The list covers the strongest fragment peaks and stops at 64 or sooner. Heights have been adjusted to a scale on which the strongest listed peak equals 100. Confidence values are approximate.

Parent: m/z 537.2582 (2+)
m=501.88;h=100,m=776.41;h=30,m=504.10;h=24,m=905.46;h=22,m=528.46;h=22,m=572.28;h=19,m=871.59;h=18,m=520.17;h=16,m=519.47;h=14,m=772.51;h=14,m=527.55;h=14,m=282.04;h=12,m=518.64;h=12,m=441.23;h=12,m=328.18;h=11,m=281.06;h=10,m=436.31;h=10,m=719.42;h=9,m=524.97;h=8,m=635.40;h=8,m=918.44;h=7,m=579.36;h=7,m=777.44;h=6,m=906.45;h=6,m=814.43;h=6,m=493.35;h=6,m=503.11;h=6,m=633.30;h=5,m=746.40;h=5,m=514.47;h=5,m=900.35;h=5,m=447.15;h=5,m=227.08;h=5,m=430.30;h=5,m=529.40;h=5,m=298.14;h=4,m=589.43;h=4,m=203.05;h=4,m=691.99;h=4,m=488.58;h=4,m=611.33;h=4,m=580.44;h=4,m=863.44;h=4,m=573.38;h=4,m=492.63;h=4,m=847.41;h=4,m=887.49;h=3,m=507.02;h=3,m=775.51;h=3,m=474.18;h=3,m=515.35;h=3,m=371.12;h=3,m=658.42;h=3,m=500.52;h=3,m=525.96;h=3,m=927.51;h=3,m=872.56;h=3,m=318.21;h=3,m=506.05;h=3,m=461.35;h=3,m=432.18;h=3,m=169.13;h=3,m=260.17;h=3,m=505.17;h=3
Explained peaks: 227.08: y2 +AH, 328.18: y3 +T, 441.23: y4 +I, 572.28: y5 +M, 719.42: y6 +F, 776.41: y7 +G, 905.46: y8 +E, 501.88: y9(2+) +P, 169.13: b2 +AP, 298.14: b3 +E, 633.30: b6 +GFM, 746.40: b7 +I, 847.41: b8 +T, 918.44: b9 +A, 887.49: y8-H2O, 900.35: b9-H2O, 528.46: precursor-H2O(2+), 573.38: y5 isotope, 777.44: y7 isotope, 906.45: y8 isotope
Plausible peptides:
1. APEGFMITAH, probability 99%
Modified residues: none | Error: +0.6 ppm | Explained intensity: 50% | Bond coverage: 9 of 9 | Observed mass: 1072.502 Da

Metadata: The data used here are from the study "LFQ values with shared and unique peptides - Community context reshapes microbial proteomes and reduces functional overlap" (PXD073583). Experimental condition: medium: YCFA medium. Enzymatic digestion was performed using trypsin. These are CID spectra. Fragment masses are of low resolution, good to about 0.5 m/z.